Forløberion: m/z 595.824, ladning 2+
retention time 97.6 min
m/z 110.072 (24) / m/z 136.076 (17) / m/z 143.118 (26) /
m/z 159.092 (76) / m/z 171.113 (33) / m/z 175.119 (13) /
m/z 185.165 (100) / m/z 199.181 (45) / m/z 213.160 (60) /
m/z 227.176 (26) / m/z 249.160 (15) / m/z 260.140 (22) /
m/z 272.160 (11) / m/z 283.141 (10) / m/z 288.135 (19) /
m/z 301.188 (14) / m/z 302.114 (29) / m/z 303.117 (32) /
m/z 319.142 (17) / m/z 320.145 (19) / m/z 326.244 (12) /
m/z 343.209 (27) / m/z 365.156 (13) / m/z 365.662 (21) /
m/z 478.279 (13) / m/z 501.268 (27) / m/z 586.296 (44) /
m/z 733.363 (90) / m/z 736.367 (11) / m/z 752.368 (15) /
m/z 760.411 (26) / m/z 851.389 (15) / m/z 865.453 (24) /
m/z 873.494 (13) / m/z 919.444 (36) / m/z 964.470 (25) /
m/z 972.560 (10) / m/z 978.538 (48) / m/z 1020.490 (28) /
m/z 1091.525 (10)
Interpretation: LLLDYANSPGK
Probability correct: 0.80
Annotated peaks:
m/z 110.072 (24) = ? / m/z 136.076 (17) = immonium Y / m/z 143.118 (26) = ? /
m/z 159.092 (76) = ? / m/z 171.113 (33) = ? / m/z 175.119 (13) = ? /
m/z 185.165 (100) = ? / m/z 199.181 (45) = a2 / m/z 213.160 (60) = ? /
m/z 227.176 (26) = b2 / m/z 249.160 (15) = ? / m/z 260.140 (22) = ? /
m/z 272.160 (11) = ? / m/z 283.141 (10) = ? / m/z 288.135 (19) = ? /
m/z 301.188 (14) = y3 / m/z 302.114 (29) = ? / m/z 303.117 (32) = ? /
m/z 319.142 (17) = ? / m/z 320.145 (19) = ? / m/z 326.244 (12) = ? /
m/z 343.209 (27) = ? / m/z 365.156 (13) = ? / m/z 365.662 (21) = ? /
m/z 478.279 (13) = ? / m/z 501.268 (27) = ? / m/z 586.296 (44) = ? /
m/z 733.363 (90) = ? / m/z 736.367 (11) = y7 / m/z 752.368 (15) = ? /
m/z 760.411 (26) = ? / m/z 851.389 (15) = y8 / m/z 865.453 (24) = ? /
m/z 873.494 (13) = ? / m/z 919.444 (36) = ? / m/z 964.470 (25) = y9 /
m/z 972.560 (10) = ? / m/z 978.538 (48) = ? / m/z 1020.490 (28) = ? /
m/z 1091.525 (10) = ?

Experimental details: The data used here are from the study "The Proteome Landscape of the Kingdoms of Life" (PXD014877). Recorded for this sample: organism: Gallus gallus; fraction: high-pH fraction 7. The peptides result from digestion with trypsin. Mass spectrometer: Q Exactive. Fragmentation method: HCD.